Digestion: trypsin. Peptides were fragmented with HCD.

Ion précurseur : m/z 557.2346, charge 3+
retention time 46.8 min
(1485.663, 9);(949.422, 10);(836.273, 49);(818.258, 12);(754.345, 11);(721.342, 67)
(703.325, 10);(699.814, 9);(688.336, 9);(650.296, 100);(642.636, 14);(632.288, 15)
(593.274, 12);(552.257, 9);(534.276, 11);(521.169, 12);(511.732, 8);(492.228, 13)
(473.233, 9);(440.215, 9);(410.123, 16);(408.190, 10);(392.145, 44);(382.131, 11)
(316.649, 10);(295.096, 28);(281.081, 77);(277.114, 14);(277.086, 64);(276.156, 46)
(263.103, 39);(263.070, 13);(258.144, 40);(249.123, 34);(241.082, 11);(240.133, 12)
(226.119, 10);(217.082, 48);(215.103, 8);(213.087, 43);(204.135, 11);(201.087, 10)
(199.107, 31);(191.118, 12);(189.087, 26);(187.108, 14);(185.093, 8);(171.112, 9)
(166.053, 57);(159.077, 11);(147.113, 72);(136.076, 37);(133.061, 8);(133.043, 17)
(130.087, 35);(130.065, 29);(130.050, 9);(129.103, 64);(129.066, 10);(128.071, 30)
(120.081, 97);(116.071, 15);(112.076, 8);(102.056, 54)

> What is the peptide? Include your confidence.
SETC[Carbamidomethyl]NEDLAGTTDEK - secure

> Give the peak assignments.
102.056 [imm(E)], 129.103 [y1-H2O], 130.087 [y1-NH3], 133.043 [imm(C(cam))], 147.113 [y1], 189.087 [a2], 217.082 [b2], 258.144 [y2-H2O], 276.156 [y2], 316.649 [y6-H2O++], 492.228 [y4], 593.274 [y5], 632.288 [y6-H2O], 650.296 [y6], 703.325 [y7-H2O], 721.342 [y7], 818.258 [b7-H2O], 836.273 [b7]

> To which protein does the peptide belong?
ETS-related transcription factor Elf-2 (ELF2, Q15723), residues 304 to 318.

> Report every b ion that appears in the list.
b2 and b7.

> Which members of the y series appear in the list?
y1, y2, y4, y5, y6 and y7.

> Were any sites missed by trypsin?
Missed cleavages: none.